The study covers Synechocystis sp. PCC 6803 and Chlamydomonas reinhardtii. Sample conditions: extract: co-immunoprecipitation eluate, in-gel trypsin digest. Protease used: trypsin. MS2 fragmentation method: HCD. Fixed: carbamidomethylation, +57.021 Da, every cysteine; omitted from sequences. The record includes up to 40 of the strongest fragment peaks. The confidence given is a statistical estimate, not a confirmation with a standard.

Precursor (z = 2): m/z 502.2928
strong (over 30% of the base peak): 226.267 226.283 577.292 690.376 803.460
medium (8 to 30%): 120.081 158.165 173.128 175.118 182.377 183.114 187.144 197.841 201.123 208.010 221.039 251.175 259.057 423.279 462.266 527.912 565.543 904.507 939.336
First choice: VTLLDSLSR (confidence 99%)
Formula: C43H78N12O15; Monoisotopic mass: 1002.5710 Da; Bond coverage: 6 of 8; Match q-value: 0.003; Species: Chlamydomonas reinhardtii; Measured neutral mass: 1002.571 Da; Residues whose order the peaks leave open: S6-S8
Explained peaks:
- 173.13: a2
- 175.12: y1
- 183.11: b2-H2O
- 201.12: b2
- 462.27: y4
- 577.29: y5
- 690.38: y6
- 803.46: y7
- 904.51: y8